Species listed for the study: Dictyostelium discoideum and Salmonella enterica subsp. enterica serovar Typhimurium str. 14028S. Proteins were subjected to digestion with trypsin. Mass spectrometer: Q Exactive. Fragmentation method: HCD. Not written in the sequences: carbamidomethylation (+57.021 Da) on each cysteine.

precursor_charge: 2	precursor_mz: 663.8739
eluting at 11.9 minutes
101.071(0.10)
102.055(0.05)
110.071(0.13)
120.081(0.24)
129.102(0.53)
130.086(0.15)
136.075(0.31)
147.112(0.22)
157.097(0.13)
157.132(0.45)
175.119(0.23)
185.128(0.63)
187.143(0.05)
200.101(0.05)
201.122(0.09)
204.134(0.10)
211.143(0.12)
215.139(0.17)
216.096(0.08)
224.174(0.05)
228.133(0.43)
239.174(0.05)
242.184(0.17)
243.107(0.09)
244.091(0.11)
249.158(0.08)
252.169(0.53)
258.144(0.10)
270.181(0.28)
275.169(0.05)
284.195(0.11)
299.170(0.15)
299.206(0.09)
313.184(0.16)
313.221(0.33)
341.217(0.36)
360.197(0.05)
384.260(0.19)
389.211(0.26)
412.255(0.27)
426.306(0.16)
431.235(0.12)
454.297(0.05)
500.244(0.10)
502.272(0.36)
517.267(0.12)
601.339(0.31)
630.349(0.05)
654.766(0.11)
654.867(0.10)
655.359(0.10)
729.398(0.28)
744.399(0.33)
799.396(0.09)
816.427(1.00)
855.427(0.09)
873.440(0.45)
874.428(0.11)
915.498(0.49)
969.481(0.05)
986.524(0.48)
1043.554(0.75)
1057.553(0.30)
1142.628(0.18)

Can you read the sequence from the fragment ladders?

Precursor: m/z 663.8739; charge: 2+; neutral mass: 1325.733 Da.

y series from the C-terminal end, starting value H2O + H+ (19.018):
y1 175.119: +156.101 = R
y3 360.197: +185.078 = possibly A + N, or G + Q
y4 431.235: +71.038 = A
y5 502.272: +71.037 = A
y6 601.339: +99.067 = V
y7 729.398: +128.059 = Q
y8 816.427: +87.029 = S
y9 915.498: +99.071 = V
y10 986.524: +71.026 = A
y11 1043.554: +57.030 = G
y12 1142.628: +99.074 = V
Last y -> MH+ (whole peptide): 184.11 = possibly A + L/I

b series, read from the N-terminus, beginning at a proton (1.007):
b2 185.128: +184.121 = possibly A + L/I
b3 284.195: +99.067 = V
b4 341.217: +57.022 = G
b5 412.255: +71.038 = A

From these steps alone: {184.121}VGAVSQVAA{185.078}R.

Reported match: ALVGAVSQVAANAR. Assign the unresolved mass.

AL weighs 184.121, for the gap of 184.121.
NA weighs 185.080, for the gap of 185.078.
Its calculated mass is 1325.742 Da, and the precursor gives 1325.733.

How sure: 90%
Fragment assignments:
101.071: Imm-Q
129.102: int. VG-CO
157.097: int. VG
157.132: a2
175.119: y1
185.128: b2
216.096: int. SQ
228.133: int. QV
258.144: int. AVS
270.181: int. LVG
284.195: b3
299.170: int. QVA
313.221: a4
341.217: b4
360.197: y3
384.260: a5
412.255: b5
431.235: y4
502.272: y5
601.339: y6
654.867: precursor-H2O^2+
655.359: precursor-NH3^2+
729.398: y7
799.396: y8-NH3
816.427: y8
915.498: y9
986.524: y10
1043.554: y11
1142.628: y12